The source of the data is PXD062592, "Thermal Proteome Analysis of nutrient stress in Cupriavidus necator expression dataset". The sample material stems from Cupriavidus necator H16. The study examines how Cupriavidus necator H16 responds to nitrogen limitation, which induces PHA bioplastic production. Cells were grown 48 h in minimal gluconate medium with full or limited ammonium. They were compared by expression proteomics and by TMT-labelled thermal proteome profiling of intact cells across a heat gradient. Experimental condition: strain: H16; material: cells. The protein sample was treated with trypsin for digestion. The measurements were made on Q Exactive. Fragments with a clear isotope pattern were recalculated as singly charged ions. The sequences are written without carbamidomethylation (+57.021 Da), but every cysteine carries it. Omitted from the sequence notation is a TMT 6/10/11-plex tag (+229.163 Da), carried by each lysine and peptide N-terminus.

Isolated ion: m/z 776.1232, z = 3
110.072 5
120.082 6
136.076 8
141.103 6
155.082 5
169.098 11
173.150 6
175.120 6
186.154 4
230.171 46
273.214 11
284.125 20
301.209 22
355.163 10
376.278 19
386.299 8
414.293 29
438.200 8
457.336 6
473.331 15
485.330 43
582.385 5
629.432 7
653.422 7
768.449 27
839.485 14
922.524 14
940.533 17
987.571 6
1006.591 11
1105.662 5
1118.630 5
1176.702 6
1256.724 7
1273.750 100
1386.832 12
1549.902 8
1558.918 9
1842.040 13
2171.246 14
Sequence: ALAPADATLPAVTFERPK
Match confidence: very high
Modified residues: only the fixed ones | Theoretical neutral mass: 2325.3462 Da | Stretches of unproven order: T13-E15
Peak assignments:
- Imm-F, 120.082
- AP-28 internal, 141.103
- AP internal, 169.098
- tag ion, 230.171
- a1, 273.214
- PAD internal, 284.125
- b1, 301.209
- APAD internal, 355.163
- y1, 376.278
- a2, 386.299
- b2, 414.293
- a3, 457.336
- y2, 473.331
- b3, 485.330
- b4, 582.385
- y3, 629.432
- b5, 653.422
- b6, 768.449
- b7, 839.485
- b8-18, 922.524
- b8, 940.533
- y6, 1006.591
- y7, 1105.662
- y8, 1176.702
- y9-17, 1256.724
- y9, 1273.750
- y10, 1386.832
- y12, 1558.918
- y15, 1842.040